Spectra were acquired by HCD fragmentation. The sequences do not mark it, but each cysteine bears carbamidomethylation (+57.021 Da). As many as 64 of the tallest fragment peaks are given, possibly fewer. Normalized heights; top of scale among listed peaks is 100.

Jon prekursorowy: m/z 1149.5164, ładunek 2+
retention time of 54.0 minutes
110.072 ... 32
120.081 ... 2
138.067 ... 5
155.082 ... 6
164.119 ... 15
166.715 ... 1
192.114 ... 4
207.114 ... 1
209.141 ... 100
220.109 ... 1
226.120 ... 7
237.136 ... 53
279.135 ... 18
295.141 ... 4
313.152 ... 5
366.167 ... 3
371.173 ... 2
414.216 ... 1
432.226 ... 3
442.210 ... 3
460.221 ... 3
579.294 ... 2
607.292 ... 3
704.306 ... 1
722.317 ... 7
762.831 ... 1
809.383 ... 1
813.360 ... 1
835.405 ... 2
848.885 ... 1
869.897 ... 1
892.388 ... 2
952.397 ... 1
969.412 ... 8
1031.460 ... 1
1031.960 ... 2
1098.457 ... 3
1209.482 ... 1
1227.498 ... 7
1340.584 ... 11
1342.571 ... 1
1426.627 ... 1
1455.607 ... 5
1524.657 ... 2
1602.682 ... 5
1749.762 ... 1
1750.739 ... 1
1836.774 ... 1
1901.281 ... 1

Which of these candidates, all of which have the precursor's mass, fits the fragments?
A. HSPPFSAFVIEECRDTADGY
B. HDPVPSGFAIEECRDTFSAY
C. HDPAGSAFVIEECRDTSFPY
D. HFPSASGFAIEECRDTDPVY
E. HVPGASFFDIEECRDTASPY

Choose E, HVPGASFFDIEECRDTASPY.

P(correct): 0.99
Peak identities: 279.135: y2, 366.167: y3, 809.383: y7, 969.412: y8, 1098.457: y9, 1227.498: y10, 1340.584: y11, 1455.607: y12, 1602.682: y13, 1749.762: y14, 1836.774: y15, 1031.460: y18++, 237.136: b2, 1209.482: y10-H2O, 209.141: a2, 155.082: internal PG, 226.120: internal PGA, 313.152: internal PGAS, 460.221: internal PGASF, 607.292: internal PGASFF, 110.072: imm H, 120.081: imm F, 1031.960: y18++ iso1